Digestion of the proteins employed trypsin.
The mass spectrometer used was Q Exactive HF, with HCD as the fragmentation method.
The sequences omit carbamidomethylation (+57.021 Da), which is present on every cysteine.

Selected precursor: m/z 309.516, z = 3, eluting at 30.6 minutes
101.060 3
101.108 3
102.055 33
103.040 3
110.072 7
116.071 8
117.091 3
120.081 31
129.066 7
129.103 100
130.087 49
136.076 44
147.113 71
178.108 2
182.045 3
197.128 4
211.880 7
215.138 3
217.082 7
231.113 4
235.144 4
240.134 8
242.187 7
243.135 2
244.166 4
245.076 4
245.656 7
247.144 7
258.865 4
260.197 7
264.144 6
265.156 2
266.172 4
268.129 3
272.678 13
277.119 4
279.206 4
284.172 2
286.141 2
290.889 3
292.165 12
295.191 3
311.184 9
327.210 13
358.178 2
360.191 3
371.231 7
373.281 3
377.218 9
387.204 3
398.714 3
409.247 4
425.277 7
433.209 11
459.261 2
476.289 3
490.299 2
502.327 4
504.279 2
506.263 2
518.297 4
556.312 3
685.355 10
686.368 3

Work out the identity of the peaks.
147.113: y1 +K; 409.247: y3 +VY; 556.312: y4 +F; 685.355: y5 +E; 242.187: b2 +LK; 371.231: b3 +E; 518.297: b4 +F; 129.103: y1-H2O; 130.087: y1-NH3; 292.165: y2-H2O; 398.714: y6-NH3²⁺; 504.279: internal-KEFV; 101.108: immonium K; 102.055: immonium E; 120.081: immonium F; 136.076: immonium Y

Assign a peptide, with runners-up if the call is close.
1) LKEFVYK (prob. 0.85)

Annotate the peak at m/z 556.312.
The ion observed at m/z 556.312 is y4. It represents the last 4 residues (FVYK), charge 1+.

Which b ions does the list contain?
b2, b3 and b4.

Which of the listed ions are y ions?
y1, y3, y4 and y5.